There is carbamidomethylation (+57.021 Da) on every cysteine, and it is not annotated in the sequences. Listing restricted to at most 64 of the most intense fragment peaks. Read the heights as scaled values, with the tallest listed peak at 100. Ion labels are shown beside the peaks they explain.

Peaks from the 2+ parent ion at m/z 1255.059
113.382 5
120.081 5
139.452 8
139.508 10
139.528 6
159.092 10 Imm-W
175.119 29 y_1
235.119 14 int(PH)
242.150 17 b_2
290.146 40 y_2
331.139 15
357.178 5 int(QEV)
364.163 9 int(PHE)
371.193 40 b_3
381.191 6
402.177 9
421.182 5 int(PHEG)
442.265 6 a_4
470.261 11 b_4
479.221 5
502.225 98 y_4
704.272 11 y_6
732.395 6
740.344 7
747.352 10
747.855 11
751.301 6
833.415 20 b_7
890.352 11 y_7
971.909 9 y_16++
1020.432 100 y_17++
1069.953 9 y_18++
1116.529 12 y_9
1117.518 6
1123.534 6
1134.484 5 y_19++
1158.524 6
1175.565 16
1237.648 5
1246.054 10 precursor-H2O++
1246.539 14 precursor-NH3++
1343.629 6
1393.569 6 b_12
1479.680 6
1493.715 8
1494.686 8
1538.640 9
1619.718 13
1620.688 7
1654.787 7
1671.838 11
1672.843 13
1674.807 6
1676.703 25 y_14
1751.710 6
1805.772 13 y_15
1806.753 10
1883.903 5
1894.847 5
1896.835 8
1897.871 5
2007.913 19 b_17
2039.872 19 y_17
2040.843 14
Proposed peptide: IQEVPHEGPMCDLLWSDPDDR - 0.99
Chemical formula: C107H161N29O37S2
Calculated mass: 2508.1050 Da
Explained intensity: 66%
Bonds covered: 12 of 20
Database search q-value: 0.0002
Protein match: Serine/threonine-protein phosphatase (AXG93_4295s1900, A0A176WBC8)
Taxon: Marchantia polymorpha
Order not fixed by the main ion series: I1-Q2, G8-D12, S16-D17, P18-D19

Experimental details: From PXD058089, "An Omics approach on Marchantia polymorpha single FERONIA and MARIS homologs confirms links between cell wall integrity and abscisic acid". In terms of species, the sample is from Marchantia polymorpha. Enzymatic digestion was performed using trypsin. Measured on Q Exactive Plus (HCD).